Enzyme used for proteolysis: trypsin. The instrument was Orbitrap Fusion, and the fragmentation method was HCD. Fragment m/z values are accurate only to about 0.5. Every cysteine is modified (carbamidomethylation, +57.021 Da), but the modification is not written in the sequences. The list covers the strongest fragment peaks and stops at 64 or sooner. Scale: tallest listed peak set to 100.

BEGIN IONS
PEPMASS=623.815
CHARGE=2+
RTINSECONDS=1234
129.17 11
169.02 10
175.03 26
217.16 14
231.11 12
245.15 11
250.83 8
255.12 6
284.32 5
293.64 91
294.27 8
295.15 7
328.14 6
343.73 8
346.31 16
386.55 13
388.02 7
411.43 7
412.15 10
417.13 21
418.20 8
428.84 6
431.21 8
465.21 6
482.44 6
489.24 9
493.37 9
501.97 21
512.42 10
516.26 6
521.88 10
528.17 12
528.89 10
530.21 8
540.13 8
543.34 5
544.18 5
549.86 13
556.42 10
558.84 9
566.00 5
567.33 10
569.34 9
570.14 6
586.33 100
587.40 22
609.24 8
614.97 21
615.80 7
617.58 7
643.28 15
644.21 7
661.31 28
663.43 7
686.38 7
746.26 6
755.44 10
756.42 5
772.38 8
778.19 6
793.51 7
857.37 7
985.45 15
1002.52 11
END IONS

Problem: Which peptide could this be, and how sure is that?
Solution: LMTEADPTGRR
Estimated confidence: confident

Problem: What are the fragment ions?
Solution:
- y1+, 175.03
- a2+, 217.16
- b2+, 245.15
- y5++, 293.64
- b3-H2O+, 328.14
- b3+, 346.31
- y4+, 489.24
- y9++, 501.97
- y10++, 567.33
- y5-NH3+, 569.34
- y5+, 586.33
- y5+ 13C, 587.40
- parent-H2O++, 614.97
- b6-H2O+, 643.28
- b6-H2O+ 13C, 644.21
- b6+, 661.31
- y7-NH3+, 755.44
- y7-NH3+ 13C, 756.42
- y7+, 772.38
- y9-NH3+, 985.45
- y9+, 1002.52

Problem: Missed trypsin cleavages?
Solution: 1 missed, following R10.

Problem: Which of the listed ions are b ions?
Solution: b2, b3 and b6.